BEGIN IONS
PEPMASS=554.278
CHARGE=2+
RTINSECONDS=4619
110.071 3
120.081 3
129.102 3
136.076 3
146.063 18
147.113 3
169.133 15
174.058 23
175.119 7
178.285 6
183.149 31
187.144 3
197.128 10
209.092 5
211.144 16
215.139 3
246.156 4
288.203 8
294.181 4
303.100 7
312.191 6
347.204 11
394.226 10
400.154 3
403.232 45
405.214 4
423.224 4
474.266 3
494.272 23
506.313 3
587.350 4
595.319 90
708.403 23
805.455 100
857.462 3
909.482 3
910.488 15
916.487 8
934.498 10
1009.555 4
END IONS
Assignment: [Acetyl]-MEPITFTAR [high]
Formula: C49H78N12O15S
Calculated mass: 1106.5430 Da
Source protein: TBC1 domain family member 1 (TBC1D1, Q86TI0)
Location: 1-9
Protein's organism: Homo sapiens
Stretches of unproven order: none
Ion assignments: F immonium (120.081), a1 (146.063), b1 (174.058), y1 (175.119), int(PI-CO) (183.149), int(IT-CO) (187.144), int(IT-H2O) (197.128), int(PI) (211.144), int(IT) (215.139), y2 (246.156), int(PIT-H2O) (294.181), b2 (303.100), int(PIT) (312.191), y3 (347.204), y7-H2O++ (394.226), b3 (400.154), y7++ (403.232), y4 (494.272), y5 (595.319), y6 (708.403), y7 (805.455), y8-H2O (916.487), y8 (934.498)

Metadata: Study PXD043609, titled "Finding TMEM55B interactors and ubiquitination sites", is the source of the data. The biological material was derived from Homo sapiens. Sample conditions: strain: U2OS; material: cells; genotype: overexpression of TMEM55B-GFP; extract: GFP immunoprecipitation, gel bands. The proteins had been digested by trypsin. Spectra were acquired by HCD fragmentation; the instrument was Orbitrap Fusion Lumos.